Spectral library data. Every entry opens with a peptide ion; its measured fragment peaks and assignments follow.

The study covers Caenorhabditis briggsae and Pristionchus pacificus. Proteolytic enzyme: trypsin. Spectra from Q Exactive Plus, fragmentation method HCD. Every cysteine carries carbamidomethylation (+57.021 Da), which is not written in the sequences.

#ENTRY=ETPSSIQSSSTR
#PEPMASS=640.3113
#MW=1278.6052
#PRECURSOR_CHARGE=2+
     peak_mz          int   Annotation
======================================
       96.47            2
      116.62            1
      129.10            2
      140.07            4
      157.10            7 internal PS-28
      158.08            2
      167.08            1 internal PS-18
      175.12            2           y1
      185.09           16  internal PS
      203.10            9           a2
      213.09            7        b2-18
      231.10            7           b2
      236.10            2
      254.11            3 internal PSS-18
      272.12            3 internal PSS
      285.65            1
      292.13            1
      299.13            2
      310.14            2        b3-18
      357.21            2
      363.20            2           y3
      367.20            3
      379.16            1
      385.21            2 internal PSSI
      397.17            1        b4-18
      424.22            2     y8-18^2+
      448.18            4
      450.23            4           y4
      466.19            3
      484.21            1        b5-18
      507.25            2
      513.27            2 internal PSSIQ
      516.26            5    y10-18^2+
      522.74            1
      525.27          100       y10^2+
      537.26           14           y5
      570.30            3
      575.79            3       y11^2+
      579.28            4
      597.29            1        b6-18
      622.30            2
      631.30            2 precursor-18^2+
      648.30            1        y6-17
      665.32           23           y6
      778.41            9           y7
      865.44           13           y8
      866.92            2
      868.42            2
      952.47            9           y9
      962.45            1
     1049.52           23          y10
     1051.52            2
How sure: 0.99

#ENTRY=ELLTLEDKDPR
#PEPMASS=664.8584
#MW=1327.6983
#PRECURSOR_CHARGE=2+
     peak_mz          int   Annotation
======================================
       96.47            2
      102.06            1           a1
      110.07            1
      117.51            1
      120.08            4
      129.10            3
      136.08            2
      147.11            2
      175.12            4           y1
      186.12            1
      197.13            1
      199.18            2 internal LL-28
      215.14            6           a2
      225.12            1        b2-18
      227.17            1  internal LL
      243.13            7           b2
      254.16            1        y2-18
      255.14            1        y2-17
      272.17          100           y2
      356.22            2           b3
      421.24            1
      439.26            3        b4-18
      457.27            2           b4
      552.34            1        b5-18
      601.29            2
      630.32            2           y5
      655.85            1 precursor-18^2+
      689.32            1
      702.33            3
      759.37            2           y6
      815.42            3
      816.41            1
      872.45            2           y7
      973.49            4           y8
      988.46            1
     1021.52            1
     1039.53            6        b9-18
     1057.54           29           b9
     1086.57            1           y9
How sure: 0.99

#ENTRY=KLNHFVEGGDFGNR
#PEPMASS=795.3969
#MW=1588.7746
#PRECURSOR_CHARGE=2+
     peak_mz          int   Annotation
======================================
      110.07            6   H immonium
      115.60            4
      116.22            4
      118.63            4
      129.10           19
      136.08            3
      138.06            4
      161.35            4
      170.24            4
      175.12           17           y1
      178.05            4
      210.03            6
      252.11           13  internal NH
      260.04            5
      263.45            5
      338.22            8        b3-18
      339.20            9        b3-17
      356.23           12           b3
      399.18            8 internal NHF
      465.29            6
      486.29            9
      493.24           49           y4
      525.29            6
      525.79            8
      562.25            4
      562.50            5
      612.36            5           a5
      617.78           24       y11^2+
      640.35           24           b5
      650.85           11
      666.29           11    y12-17^2+
      674.81           39       y12^2+
      722.32           37           y7
      731.34           27       y13^2+
      736.82            6
      739.43           12           b6
      750.34            5
      761.35           14
      761.70            6
      762.37            5
      777.87           13
      780.33            5
      786.39           22 precursor-18^2+
      786.88          100 precursor-17^2+
      851.36           37           y8
      868.47           16           b7
      950.44           50           y9
     1043.57            6
     1062.52            7
     1097.51           72          y10
     1128.60            5
     1234.56           27          y11
     1348.61           11          y12
     1349.60            8
How sure: 0.99

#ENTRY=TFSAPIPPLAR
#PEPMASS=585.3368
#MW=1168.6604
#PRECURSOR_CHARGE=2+
     peak_mz          int   Annotation
======================================
       84.05            5
       84.08            6
       86.10          100 L/I immonium
       87.06            3
       96.47            4
      101.07            6
      102.06            3
      110.07            8
      120.08           43   F immonium
      129.10            6
      136.08            7
      147.11            7
      157.13            3
      169.13            7
      171.15           26
      173.13            8
      175.12           13           y1
      183.15           13 internal PI-28
      185.17            9
      187.14            4
      197.13            4
      199.14           11
      199.18           10
      201.12            8
      211.14           10  internal PI
      213.16            7
      221.13           60           a2
      227.18            5
      233.16           34
      249.12           38           b2
      258.15            3
      261.16           31
      277.18           18        y5^2+
      282.18            3 internal API
      284.16            4
      286.14           13
      318.14           25        b3-18
      336.15           14           b3
      361.19            3
      382.25            8        y7^2+
      385.26           13
      389.18           16        b4-18
      399.22            3
      474.27            6
      522.25            4
      536.32            3        y5-17
      553.35           31           y5
      561.30           10
      568.30           11
      572.77            6
      629.32            9
      637.33            3
      666.43            4           y6
      678.85            8
      708.37           13
      718.89            5
      763.48           74           y7
      766.38            5
      809.41           26
      834.52            7           y8
      908.48           20
      921.55           30           y9
      973.52            4
     1135.59            4
How sure: 0.99